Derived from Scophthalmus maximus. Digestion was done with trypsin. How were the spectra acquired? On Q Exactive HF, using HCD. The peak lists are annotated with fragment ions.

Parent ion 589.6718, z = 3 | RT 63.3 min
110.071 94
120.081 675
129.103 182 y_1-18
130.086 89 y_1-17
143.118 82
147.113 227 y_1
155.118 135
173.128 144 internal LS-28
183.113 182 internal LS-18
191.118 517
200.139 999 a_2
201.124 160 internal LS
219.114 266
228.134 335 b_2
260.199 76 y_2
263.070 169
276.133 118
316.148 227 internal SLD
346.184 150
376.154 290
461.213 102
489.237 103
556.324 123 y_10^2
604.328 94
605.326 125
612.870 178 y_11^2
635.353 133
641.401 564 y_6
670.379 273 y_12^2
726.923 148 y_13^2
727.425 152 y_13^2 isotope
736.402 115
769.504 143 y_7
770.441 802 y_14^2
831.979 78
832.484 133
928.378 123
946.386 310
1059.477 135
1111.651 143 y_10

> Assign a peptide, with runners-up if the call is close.
NLSLDINDLKPGNLLK
Estimated probability: 99%

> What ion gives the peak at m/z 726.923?
The m/z 726.923 peak is y_13^2, meaning the last 13 residues (LDINDLKPGNLLK), charge 2+.

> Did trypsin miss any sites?
No site was missed.

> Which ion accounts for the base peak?
m/z 200.139 represents a_2, namely the first 2 residues (NL), charge 1+, minus CO.

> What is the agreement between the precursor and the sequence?
Theoretical m/z = 589.6719, thus error = -0.1 ppm.